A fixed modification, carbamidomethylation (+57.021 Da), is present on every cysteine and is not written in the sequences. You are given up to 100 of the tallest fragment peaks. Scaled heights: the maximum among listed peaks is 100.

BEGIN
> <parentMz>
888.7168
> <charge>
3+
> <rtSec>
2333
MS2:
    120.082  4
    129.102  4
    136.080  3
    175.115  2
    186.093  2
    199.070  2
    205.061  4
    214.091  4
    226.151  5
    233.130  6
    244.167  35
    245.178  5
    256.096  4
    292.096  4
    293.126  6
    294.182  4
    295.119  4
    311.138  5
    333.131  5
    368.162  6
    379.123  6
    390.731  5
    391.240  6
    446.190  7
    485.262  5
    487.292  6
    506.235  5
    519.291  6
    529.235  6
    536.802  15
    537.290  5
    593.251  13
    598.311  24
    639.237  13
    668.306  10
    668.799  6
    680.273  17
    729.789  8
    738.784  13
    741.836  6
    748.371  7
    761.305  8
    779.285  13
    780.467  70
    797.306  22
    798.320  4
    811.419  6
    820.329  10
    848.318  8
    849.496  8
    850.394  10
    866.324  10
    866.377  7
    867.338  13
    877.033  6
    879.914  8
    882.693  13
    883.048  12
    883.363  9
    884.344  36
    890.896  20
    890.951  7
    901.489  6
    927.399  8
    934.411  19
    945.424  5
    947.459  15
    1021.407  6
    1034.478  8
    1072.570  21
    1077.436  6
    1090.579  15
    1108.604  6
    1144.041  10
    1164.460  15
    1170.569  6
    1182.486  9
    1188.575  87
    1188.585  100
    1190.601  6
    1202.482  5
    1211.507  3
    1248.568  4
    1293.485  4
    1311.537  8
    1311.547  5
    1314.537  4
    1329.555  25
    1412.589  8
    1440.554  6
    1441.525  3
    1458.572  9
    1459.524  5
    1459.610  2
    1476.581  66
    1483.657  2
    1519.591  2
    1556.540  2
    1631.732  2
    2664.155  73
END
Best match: M[+15.9949]GSSPYGTSPGGSFM[+15.9949]PGSS[+79.9663]PPVGSVPK 99%
Chemical formula: C111H171N28O42PS2
Neutral mass: 2663.129 Da
Fragment annotation:
immonium F 120.082
y(1)-H2O 129.102
b(2) 205.061
y(2) 244.167
b(3) 292.096
internal-PPV 294.182
b(4) 379.123
y(8)(2+) 390.731
y(5) 487.292
b(6) 639.237
y(13)(2+) 668.306
y(14)(2+) 741.836
y(8) 780.467
b(8) 797.306
y(9)-H3PO4 849.496
b(9)-H2O 866.324
parent-NH3(3+) 883.048
b(9) 884.344
y(18)(2+) 890.896
y(19)(2+) 934.411
y(9) 947.459
y(10) 1034.478
b(12)-H2O 1077.436
y(12)-H3PO4 1090.579
b(13)-H2O 1164.460
y(12)-H2O 1170.569
b(13) 1182.486
y(12) 1188.575
b(14)-H2O 1311.537
b(14) 1329.555
b(15)-H2O 1458.572
b(15) 1476.581

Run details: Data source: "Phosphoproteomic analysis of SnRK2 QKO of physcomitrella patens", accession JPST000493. Phosphopeptide analysis by LC-MS/MS on a TripleTOF 5600; identification with Mascot and label-free quantification with Skyline. Recorded for this sample: organism: Physcomitrella patens. Digestion was done with trypsin. Mass spectrometer: TripleTOF 5600.